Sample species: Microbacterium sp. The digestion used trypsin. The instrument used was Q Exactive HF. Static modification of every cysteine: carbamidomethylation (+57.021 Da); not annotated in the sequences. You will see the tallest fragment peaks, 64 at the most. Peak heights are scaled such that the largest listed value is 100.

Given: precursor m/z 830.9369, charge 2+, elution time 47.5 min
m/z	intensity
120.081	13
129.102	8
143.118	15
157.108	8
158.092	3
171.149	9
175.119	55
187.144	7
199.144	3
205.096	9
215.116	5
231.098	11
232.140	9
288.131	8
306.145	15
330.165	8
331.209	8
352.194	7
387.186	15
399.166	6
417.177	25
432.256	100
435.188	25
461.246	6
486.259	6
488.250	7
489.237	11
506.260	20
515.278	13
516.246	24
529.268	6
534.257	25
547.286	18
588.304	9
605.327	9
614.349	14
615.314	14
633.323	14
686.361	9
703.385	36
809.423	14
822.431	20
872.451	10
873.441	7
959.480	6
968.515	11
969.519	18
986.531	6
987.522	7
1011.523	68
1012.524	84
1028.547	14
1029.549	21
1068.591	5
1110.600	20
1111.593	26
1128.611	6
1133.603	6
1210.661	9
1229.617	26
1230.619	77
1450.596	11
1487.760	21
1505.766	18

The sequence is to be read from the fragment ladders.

From precursor m/z 830.9369 and charge 2+, the neutral mass comes to 1659.859 Da.

y series, C-terminal end first, starting from the mass of water plus a proton (19.018):
y1 175.119: +156.101 = R
y2 232.140: +57.021 = G
y3 331.209: +99.069 = V
y4 432.256: +101.047 = T
y5 547.286: +115.030 = D
y6 703.385: +156.099 = R
y? 1028.547: +325.162 = a stretch of undetermined residues
Delta (MH+ - last y): 632.32 = a stretch of undetermined residues

Reading the b ions from the N-terminus, with a proton (1.007) as the start:
b2 205.096: +204.089 = maybe F + G; order not shown
b3 306.145: +101.049 = T
b4 435.188: +129.043 = E
b5 534.257: +99.069 = V
b6 633.323: +99.066 = V
b? 1229.617: +596.294 = a stretch of undetermined residues

Reading, N- to C-terminus: <204.089>TEVV<325.162>RDTVGR (unresolved stretches are given as masses).

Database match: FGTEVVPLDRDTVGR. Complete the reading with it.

204.089: FG, 204.090 by calculation
325.162: PLD, 325.164 by calculation
Calculated mass 1659.858 Da; observed 1659.859 Da.

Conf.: confident
Peaks accounted for: y4+ (432.256), y9-NH3+ iso1 (1012.524), y9-NH3+ (1011.523), y1+ (175.119), y6+ (703.385), b11+ (1229.617), b4-H2O+ (417.177), b4+ (435.188), b5+ (534.257), b5-H2O+ (516.246), prec-NH3++ (822.431), y9-NH3++ (506.260), y10-NH3+ (1110.600), y5+ (547.286), b3+ (306.145), internal GTEV (387.186), b6+ (633.323), b11++ (615.314), y9+ (1028.547), Imm-F (120.081), internal TE (231.098), internal VV-CO (171.149), b2+ (205.096), y11-NH3++ (605.327), y6-NH3+ (686.361), y2+ (232.140), internal TEV (330.165), y3+ (331.209), b3-H2O+ (288.131), y1-H2O+ (157.108), y5-H2O+ (529.268), y2-NH3+ (215.116), y1-NH3+ (158.092), internal VV (199.144)